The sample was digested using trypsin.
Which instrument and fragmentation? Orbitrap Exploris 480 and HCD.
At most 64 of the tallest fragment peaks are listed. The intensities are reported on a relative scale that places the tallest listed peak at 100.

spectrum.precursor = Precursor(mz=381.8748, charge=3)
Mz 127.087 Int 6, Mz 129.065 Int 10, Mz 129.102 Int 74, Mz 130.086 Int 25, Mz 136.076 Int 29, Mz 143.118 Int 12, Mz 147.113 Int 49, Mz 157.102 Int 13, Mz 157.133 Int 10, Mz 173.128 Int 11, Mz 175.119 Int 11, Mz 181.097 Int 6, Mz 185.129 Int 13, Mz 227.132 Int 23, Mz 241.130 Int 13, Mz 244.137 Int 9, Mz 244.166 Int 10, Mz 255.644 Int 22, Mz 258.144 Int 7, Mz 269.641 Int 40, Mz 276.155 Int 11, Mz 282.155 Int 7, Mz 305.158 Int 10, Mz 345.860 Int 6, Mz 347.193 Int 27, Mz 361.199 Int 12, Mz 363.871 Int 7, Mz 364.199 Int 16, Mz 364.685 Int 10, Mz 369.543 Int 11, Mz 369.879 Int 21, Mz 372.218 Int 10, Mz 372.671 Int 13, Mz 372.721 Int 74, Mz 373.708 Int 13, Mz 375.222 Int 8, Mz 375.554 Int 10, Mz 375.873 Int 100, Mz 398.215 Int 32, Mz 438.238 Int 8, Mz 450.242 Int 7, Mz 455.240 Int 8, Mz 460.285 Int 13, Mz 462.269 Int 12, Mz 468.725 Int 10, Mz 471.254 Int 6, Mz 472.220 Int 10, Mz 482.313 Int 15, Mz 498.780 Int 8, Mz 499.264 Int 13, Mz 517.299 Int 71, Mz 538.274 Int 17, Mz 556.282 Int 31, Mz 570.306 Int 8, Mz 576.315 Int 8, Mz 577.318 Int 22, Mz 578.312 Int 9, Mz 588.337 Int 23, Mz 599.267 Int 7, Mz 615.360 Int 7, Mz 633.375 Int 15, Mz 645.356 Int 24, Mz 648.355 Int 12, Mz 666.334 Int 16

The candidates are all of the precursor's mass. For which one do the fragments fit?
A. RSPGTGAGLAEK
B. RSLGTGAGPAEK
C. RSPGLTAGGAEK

Option A, RSPGTGAGLAEK.

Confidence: almost certain
Annotation:
internal GA	129.065
y1-H2O	129.102
y1-NH3	130.086
y1	147.113
internal LA-CO	157.133
internal LA	185.129
b5-H2O++	241.130
b2	244.137
y2-H2O	258.144
b6-H2O++	269.641
y2	276.155
b7-H2O++	305.158
y3	347.193
y8++	373.708
p-H2O+++	375.873
b4	398.215
b5	499.264
y5	517.299
b6-H2O	538.274
b6	556.282
y6	588.337
y7	645.356
b8-H2O	666.334